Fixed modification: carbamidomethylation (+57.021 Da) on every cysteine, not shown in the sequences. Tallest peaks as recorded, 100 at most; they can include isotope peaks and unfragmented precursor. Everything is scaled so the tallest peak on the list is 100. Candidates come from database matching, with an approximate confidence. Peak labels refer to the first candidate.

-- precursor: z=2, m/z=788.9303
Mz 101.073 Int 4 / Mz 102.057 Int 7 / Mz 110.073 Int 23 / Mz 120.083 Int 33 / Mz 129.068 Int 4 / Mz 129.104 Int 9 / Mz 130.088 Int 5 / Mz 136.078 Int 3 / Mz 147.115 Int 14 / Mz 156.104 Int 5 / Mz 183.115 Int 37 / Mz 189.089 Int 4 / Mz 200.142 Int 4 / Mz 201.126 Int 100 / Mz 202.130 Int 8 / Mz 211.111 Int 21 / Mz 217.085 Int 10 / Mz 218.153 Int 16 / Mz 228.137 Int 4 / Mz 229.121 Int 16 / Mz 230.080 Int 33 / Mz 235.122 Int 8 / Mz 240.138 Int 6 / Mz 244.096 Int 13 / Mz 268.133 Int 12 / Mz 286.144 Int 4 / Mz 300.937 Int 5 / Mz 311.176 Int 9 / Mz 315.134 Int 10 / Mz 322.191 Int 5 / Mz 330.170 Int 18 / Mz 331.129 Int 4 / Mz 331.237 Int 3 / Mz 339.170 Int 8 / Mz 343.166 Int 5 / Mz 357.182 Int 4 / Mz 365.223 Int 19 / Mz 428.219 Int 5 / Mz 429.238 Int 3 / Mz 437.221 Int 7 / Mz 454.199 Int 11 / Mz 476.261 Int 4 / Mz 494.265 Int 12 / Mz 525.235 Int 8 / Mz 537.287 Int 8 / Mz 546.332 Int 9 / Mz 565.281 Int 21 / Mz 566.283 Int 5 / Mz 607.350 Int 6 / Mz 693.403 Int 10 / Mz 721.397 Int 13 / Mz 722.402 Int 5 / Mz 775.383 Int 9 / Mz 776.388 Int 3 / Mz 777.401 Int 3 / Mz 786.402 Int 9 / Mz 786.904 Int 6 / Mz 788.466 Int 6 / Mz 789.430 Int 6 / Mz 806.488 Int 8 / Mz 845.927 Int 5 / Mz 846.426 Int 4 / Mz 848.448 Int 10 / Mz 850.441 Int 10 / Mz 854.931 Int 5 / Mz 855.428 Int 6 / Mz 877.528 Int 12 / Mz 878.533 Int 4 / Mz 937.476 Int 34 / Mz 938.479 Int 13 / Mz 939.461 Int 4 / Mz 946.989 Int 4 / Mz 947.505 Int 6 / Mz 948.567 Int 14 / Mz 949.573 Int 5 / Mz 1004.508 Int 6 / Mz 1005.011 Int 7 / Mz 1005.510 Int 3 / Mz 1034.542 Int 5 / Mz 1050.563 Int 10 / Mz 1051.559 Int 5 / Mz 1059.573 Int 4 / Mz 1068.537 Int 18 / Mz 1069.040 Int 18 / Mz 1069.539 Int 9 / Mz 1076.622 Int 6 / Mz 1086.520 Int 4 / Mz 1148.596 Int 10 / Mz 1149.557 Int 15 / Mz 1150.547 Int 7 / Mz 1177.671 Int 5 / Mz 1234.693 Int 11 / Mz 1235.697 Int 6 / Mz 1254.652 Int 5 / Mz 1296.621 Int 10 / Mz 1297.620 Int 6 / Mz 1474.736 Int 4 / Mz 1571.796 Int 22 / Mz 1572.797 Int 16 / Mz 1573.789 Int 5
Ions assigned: 147.115: y1+ +K, 218.153: y2+ +A, 331.237: y3+ +L, 546.332: y5+ +SQ, 693.403: y6+ +F, 806.488: y7+ +L, 877.528: y8+ +A, 948.567: y9+ +A, 1076.622: y10+ +Q, 1177.671: y11+ +T, 1234.693: y12+ +G, 230.080: b2+ +DN, 343.166: b3+ +L, 129.104: y1-H2O+, 130.088: y1-NH3+, 200.142: y2-H2O+, 201.126: y2-NH3+, 101.073: Imm-Q, 120.083: Imm-F, 202.130: y2-NH3+ iso1, 878.533: y8+ iso1, 949.573: y9+ iso1, 1235.697: y12+ iso1
Interpretation: DNLGTQAALFSQLAK - 0.99
Calculated mass: 1575.8257 Da
Matched intensity: 32%
Bonds covered: 12 of 14
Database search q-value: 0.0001
Order not fixed by the main ion series: D1-N2, S11-Q12
Likely interfering peptide: TDLVNSVAEATELSK (2+, m/z 788.92): 217.085: b2+, 330.170: b3+, 429.238: b4+, 848.448: y8+, 1148.596: y11+

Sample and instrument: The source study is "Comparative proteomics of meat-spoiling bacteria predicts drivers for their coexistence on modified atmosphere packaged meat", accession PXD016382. Recorded for this sample: material: bacterial cells; medium: meat simulation medium; time: exponential growth phase. For digestion, trypsin was used. Acquisition details: instrument Q Exactive HF-X, fragmentation HCD.